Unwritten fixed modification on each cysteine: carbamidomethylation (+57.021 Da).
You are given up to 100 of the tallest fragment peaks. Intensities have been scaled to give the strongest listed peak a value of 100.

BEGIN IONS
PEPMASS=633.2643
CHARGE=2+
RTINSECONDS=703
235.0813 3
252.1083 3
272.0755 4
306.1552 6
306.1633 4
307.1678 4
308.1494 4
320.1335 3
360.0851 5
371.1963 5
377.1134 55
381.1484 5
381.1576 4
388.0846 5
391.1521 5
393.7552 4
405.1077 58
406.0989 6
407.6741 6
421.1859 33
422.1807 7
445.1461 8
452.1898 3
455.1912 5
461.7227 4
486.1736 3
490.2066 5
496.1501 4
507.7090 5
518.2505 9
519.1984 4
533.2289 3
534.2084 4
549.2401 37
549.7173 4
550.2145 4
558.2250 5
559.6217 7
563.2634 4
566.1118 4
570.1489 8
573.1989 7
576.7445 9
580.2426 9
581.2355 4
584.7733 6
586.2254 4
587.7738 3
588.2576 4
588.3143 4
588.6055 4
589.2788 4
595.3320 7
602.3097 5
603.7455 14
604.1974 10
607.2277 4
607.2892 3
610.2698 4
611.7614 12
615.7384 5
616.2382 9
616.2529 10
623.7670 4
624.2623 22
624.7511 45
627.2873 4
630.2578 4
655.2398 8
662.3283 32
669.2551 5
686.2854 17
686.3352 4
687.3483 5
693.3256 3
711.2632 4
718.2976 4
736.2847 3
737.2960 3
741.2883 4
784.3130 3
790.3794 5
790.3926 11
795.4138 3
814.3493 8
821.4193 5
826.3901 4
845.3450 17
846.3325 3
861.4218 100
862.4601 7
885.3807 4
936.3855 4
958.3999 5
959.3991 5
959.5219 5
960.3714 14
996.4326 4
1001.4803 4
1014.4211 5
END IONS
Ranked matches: no peptide assigned

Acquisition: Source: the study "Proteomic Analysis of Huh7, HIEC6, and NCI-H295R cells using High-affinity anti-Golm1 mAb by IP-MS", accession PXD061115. Organism: Homo sapiens. The proteins had been digested by trypsin. Acquired on Bruker Daltonics timsTOF series.